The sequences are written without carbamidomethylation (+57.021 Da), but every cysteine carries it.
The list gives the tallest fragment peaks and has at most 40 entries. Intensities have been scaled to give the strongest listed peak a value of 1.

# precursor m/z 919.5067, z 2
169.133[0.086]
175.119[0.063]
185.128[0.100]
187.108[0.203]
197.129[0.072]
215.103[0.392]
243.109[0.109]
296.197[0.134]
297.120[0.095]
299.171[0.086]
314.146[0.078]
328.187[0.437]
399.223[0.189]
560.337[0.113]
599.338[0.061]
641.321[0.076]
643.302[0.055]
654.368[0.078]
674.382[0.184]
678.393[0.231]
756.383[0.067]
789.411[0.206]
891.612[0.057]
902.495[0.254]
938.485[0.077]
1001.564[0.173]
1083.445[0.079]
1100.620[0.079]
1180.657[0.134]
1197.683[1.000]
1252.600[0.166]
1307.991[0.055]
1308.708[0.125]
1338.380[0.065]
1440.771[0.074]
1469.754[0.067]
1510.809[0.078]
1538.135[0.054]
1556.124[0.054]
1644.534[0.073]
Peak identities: int PV-CO 169.133 | int IA 185.128 | a2 187.108 | int PV 197.129 | b2 215.103 | int NQ 243.109 | int PVV 296.197 | int IAN 299.171 | int ANQ 314.146 | b3 328.187 | b4 399.223 | y6 560.337 | y12++ 599.338 | b6 641.321 | y13-H2O++ 654.368 | y7 674.382 | y8 789.411 | y9 902.495 | y10 1001.564 | y11 1100.620 | y12-NH3 1180.657 | y12 1197.683 | y13-NH3 1308.708 | y15 1510.809
Sequences that fit:
#1 DVIANQPVVIDNGSGVIK (prob. 0.99)
Modifications: none; Elemental formula: C80H136N22O27; Theoretical neutral mass: 1836.9945 Da; Error: +2.3 ppm; Protein: Alpha-centractin (ACTR1A, P61163); Neutral mass: 1836.999 Da; Stretches of unproven order: D1-V2, N5-Q6, G13-K18

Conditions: The sample was taken from Homo sapiens. Conditions of this sample: clinical group: histologically normal; time: adult; material: gallbladder; extract: basic reversed-phase peptide fractionation; method: basic reversed-phase fractionation, LTQ Orbitrap Elite; fraction: 06. Fragmentation | HCD.